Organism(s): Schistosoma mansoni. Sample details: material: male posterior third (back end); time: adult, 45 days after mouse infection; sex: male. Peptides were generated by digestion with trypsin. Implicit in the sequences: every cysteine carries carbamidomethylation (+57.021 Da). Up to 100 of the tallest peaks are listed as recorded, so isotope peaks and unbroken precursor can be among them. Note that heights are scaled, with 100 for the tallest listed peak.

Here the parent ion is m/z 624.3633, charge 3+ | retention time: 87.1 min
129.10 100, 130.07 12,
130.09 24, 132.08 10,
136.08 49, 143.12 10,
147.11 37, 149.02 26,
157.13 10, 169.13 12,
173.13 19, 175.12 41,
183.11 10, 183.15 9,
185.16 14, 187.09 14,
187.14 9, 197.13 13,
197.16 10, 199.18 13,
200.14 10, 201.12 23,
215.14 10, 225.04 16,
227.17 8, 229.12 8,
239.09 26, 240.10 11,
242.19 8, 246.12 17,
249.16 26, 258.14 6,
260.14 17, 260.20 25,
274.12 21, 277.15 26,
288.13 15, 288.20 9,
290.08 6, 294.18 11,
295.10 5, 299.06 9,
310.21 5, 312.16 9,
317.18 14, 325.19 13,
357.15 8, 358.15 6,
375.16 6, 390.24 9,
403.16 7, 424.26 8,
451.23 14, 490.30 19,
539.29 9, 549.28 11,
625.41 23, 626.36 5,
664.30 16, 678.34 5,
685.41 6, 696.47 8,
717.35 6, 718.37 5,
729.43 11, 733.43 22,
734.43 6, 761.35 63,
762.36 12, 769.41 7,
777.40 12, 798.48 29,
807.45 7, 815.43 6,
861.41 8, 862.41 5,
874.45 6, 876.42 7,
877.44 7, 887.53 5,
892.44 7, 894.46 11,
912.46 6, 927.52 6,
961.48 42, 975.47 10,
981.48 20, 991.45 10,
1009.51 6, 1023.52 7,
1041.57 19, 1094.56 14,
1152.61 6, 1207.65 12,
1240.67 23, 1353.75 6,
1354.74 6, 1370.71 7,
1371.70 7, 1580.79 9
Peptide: KLYLIAQNEPLRGDLK
ID confidence: 99%
Other possibilities: none
Modified residues: none | Elemental formula: C85H143N23O24 | Mass error: +0.2 ppm | Matched intensity: 23% | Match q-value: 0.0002 | Precursor neutral mass: 1870.068 Da
Peak assignments: y1-H2O = 129.10, y1-NH3 = 130.09, Y immonium = 136.08, y1 = 147.11, b2 = 242.19, y2 = 260.20, y7 = 798.48, y8 = 927.52, y9 = 1041.57, y11 = 1240.67, y12 = 1353.75